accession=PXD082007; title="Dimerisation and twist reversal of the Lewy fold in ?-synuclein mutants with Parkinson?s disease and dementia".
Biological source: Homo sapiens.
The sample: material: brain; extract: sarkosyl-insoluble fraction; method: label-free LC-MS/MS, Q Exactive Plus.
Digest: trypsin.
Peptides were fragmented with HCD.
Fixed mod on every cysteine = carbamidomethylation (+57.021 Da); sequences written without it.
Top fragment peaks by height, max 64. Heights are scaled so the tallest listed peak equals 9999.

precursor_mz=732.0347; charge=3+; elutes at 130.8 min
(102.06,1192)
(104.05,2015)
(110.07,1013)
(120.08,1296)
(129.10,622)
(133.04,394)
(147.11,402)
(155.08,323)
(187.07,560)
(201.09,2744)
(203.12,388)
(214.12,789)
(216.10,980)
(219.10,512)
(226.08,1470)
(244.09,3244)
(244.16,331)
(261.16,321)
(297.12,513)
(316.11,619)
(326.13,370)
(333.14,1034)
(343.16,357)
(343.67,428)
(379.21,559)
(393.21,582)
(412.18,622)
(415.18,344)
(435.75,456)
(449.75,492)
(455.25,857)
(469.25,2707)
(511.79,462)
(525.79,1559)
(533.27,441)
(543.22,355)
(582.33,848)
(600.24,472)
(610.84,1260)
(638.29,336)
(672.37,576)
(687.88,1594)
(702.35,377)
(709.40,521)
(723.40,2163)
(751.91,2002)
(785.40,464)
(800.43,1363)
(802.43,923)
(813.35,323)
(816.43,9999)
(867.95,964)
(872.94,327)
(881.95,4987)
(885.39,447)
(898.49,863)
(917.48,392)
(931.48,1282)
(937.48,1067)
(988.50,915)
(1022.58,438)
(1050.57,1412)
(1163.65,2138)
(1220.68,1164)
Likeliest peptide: STDRVLGAHILGPGAGEMVNEA, 99%
Chemical formula: C92H152N28O32S; Matched intensity: 81%; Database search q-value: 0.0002; Source protein: Dihydrolipoyl dehydrogenase, mitochondrial (DLD, P09622); Measured neutral mass: 2193.082 Da; Cleavage: one end was not made by the enzyme; Order taken from the database: S1-R4, V5-L6, G7-A8, P13-G14, E21-A22
Labelled peaks:
* 816.43 = b17 2+
* 881.95 = b18 2+
* 244.09 = int(NE)
* 201.09 = y2-H2O
* 469.25 = b9 2+
* 723.40 = b15 2+
* 1163.65 = b11
* 104.05 = imm. M
* 751.91 = b16 2+
* 687.88 = b14 2+
* 525.79 = b10 2+
* 226.08 = int(NE-H2O)
* 1050.57 = b10
* 800.43 = b8
* 931.48 = b19 2+
* 610.84 = b12 2+
* 102.06 = imm. E
* 1220.68 = b12
* 937.48 = b9
* 333.14 = y3
* 110.07 = imm. H
* 216.10 = int(NE-CO)
* 867.95 = y18 2+
* 988.50 = b20 2+
* 582.33 = b11 2+
* 214.12 = int(VN)
* 412.18 = int(PGAGE)
* 316.11 = y3-NH3
* 672.37 = b6
* 187.07 = int(GE)
* 379.21 = int(LGAH)
* 219.10 = y2
* 1022.58 = a10
* 343.16 = int(VNE)
* 543.22 = int(PGAGEM)
* 415.18 = y4-NH3
* 872.94 = b18-H2O 2+
* 155.08 = int(GP)